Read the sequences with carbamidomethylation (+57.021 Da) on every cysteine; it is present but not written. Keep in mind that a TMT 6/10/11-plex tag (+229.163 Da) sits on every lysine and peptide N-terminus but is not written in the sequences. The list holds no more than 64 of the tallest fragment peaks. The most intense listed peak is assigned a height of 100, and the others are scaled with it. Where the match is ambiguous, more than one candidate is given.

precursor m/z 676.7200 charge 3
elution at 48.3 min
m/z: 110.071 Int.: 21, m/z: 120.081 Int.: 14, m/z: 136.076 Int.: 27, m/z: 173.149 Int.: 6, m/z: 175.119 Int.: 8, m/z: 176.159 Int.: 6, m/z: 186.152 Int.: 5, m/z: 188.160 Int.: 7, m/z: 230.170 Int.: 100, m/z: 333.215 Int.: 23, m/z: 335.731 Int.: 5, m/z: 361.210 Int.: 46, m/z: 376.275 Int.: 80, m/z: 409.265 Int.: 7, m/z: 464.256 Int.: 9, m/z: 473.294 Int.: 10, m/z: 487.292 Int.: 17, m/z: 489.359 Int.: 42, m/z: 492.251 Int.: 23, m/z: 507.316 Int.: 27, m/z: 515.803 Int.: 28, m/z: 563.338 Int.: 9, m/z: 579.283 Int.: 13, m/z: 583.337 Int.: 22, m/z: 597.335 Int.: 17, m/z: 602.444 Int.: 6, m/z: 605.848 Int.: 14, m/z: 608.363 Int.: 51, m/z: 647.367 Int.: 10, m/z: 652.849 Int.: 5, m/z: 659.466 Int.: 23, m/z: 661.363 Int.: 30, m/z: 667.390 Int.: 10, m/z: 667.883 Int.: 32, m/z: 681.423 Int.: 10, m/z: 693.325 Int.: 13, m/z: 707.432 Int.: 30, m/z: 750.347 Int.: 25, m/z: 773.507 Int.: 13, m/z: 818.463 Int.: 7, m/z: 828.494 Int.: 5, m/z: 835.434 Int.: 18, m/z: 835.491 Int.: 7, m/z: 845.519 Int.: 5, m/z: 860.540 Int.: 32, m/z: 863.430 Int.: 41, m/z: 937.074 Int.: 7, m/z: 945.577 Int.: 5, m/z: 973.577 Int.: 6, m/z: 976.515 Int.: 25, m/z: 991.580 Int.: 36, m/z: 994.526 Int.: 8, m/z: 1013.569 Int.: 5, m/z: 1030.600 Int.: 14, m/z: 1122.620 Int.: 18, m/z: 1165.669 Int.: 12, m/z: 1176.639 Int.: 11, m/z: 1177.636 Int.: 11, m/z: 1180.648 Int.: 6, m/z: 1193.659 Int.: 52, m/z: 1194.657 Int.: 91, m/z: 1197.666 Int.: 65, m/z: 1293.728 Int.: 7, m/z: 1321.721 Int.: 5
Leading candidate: RLQAFQGYQVTMK (confidence 99%)
Modifications: only the fixed ones
Calculated mass: 2027.1392 Da
Intensity explained: 44%
Bond coverage: 8 of 12
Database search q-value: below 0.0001
Protein match: Ornithine transcarbamylase, mitochondrial (Otc, P11725)
Position in protein: 277-289
Protein's organism: Mus musculus
Observed mass: 2027.138 Da
Annotation:
mz,ion
376.275,y1
507.316,y2
608.363,y3
707.432,y4
835.491,y5
845.519,b5
973.577,b6
487.292,b6²⁺
1030.600,b7
515.803,b7²⁺
1193.659,b8
597.335,b8²⁺
1321.721,b9
661.363,b9²⁺
818.463,y5-NH3
681.423,b4-NH3
828.494,b5-NH3
1013.569,b7-NH3
1176.639,b8-NH3
652.849,b9-NH3²⁺
945.577,a6
1165.669,a8
1293.728,a9
120.081,imm F
136.076,imm Y
230.170,intact tag
1177.636,b8-NH3 isotope
Likely also present: MMSNGILK, 2+, precursor 676.40. Ions: y2 489.359, b2 492.251, b3 579.283, y3 602.444, y4 659.466, b4 693.325, b5 750.347, y5 773.507, y6 860.540, b6 863.430, b7 976.515, y7 991.580

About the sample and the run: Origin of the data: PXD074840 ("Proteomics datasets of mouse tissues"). Source organism: Mus musculus. Cleavage enzyme: trypsin. Note that the data were acquired on Orbitrap Exploris 240 with HCD fragmentation.